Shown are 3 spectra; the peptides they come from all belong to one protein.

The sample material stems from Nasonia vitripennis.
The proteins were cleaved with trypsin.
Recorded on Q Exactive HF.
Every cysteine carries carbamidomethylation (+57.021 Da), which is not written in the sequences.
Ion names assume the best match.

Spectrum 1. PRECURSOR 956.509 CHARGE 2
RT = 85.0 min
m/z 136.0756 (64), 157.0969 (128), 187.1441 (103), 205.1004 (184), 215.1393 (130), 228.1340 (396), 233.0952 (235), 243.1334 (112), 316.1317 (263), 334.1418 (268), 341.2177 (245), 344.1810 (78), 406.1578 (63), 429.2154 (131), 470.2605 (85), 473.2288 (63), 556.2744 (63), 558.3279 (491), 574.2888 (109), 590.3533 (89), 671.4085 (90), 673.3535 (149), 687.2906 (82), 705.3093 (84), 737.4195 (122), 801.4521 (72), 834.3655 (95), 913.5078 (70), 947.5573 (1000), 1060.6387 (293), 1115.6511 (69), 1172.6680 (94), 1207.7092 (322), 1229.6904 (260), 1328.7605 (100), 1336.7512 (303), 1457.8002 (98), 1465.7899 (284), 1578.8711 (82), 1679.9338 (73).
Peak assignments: 590.3533 -> y5 | 737.4195 -> y6 | 947.5573 -> y8 | 1060.6387 -> y9 | 1207.7092 -> y10 | 1336.7512 -> y11 | 1465.7899 -> y12 | 1578.8711 -> y13 | 1679.9338 -> y14 | 233.0952 -> b2 | 334.1418 -> b3 | 705.3093 -> b6 | 316.1317 -> b3-H2O | 429.2154 -> b4-H2O | 834.3655 -> b7-H2O | 205.1004 -> a2 | 187.1441 -> int TL-CO | 215.1393 -> int TL | 243.1334 -> int LE | 344.1810 -> int TLE | 406.1578 -> int EEF | 574.2888 -> int PIFSE | 673.3535 -> int PIFSEV
Top candidate: TMTLEEFLPIFSEVKK, very high, 99%
Apparently also in the isolation window: LNIIEVGGPSFLLPSVQK (2+), giving 228.1340 -> b2 | 341.2177 -> b3 | 558.3279 -> y5 | 671.4085 -> y6 | 1115.6511 -> y10 | 1172.6680 -> y11 | 1229.6904 -> y12 | 1328.7605 -> y13 | 1457.8002 -> y14

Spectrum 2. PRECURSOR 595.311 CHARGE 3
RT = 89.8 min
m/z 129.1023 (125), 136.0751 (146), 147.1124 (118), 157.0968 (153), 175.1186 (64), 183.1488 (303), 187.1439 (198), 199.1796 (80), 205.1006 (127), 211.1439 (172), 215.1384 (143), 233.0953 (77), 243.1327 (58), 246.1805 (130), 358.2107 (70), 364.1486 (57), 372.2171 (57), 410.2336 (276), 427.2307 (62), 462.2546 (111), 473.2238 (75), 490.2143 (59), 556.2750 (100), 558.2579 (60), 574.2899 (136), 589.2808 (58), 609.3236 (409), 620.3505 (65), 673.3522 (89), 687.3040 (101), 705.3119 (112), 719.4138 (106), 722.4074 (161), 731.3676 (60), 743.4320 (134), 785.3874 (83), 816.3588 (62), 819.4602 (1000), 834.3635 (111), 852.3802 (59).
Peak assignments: 147.1124 -> y1 | 246.1805 -> y2 | 462.2546 -> y4 | 609.3236 -> y5 | 722.4074 -> y6 | 819.4602 -> y7 | 410.2336 -> y7 2+ | 233.0953 -> b2 | 705.3119 -> b6 | 852.3802 -> b7 | 129.1023 -> y1-H2O | 558.2579 -> b5-H2O | 687.3040 -> b6-H2O | 834.3635 -> b7-H2O | 205.1006 -> a2 | 183.1488 -> int LP-CO | 187.1439 -> int TL-CO | 211.1439 -> int LP | 215.1384 -> int TL | 243.1327 -> int LE | 358.2107 -> int FLP | 364.1486 -> int FSE | 473.2238 -> int TLEE | 574.2899 -> int PIFSE | 673.3522 -> int PIFSEV
Top candidate: TMTLEEFLPIFSEVK, very high, 99%

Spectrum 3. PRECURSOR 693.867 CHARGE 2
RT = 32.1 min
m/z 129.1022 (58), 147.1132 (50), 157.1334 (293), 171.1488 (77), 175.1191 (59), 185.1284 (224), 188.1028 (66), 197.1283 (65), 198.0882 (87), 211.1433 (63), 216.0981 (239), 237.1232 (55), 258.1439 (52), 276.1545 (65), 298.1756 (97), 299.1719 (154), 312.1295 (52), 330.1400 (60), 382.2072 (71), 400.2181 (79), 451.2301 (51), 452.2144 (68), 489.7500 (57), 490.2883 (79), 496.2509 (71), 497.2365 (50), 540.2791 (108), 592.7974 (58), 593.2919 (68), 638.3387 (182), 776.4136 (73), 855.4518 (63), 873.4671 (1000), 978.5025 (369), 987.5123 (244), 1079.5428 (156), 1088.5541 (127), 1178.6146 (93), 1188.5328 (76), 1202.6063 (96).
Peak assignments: 147.1132 -> y1 | 276.1545 -> y2 | 490.2883 -> y4 | 776.4136 -> y7 | 873.4671 -> y8 | 987.5123 -> y9 | 1088.5541 -> y10 | 1202.6063 -> y11 | 185.1284 -> b2 | 299.1719 -> b3 | 400.2181 -> b4 | 129.1022 -> y1-H2O | 258.1439 -> y2-H2O | 855.4518 -> y8-H2O | 592.7974 -> y11-H2O 2+ | 593.2919 -> y11-NH3 2+ | 382.2072 -> b4-H2O | 496.2509 -> b5-H2O | 497.2365 -> b5-NH3 | 157.1334 -> a2 | 188.1028 -> int NT-CO | 198.0882 -> int NT-H2O | 216.0981 -> int NT | 312.1295 -> int NTN-H2O | 330.1400 -> int NTN
Top candidate: ALNTNPTNATIEK, very high, 99%

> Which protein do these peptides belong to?
Myosin light chain alkali (100115460, A0A7M7IL82).

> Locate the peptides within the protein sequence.
ALNTNPTNATIEK (38-50), TMTLEEFLPIFSEVK (61-75), TMTLEEFLPIFSEVKK (61-76).

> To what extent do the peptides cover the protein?
19% of the protein: 29 of 155 residues.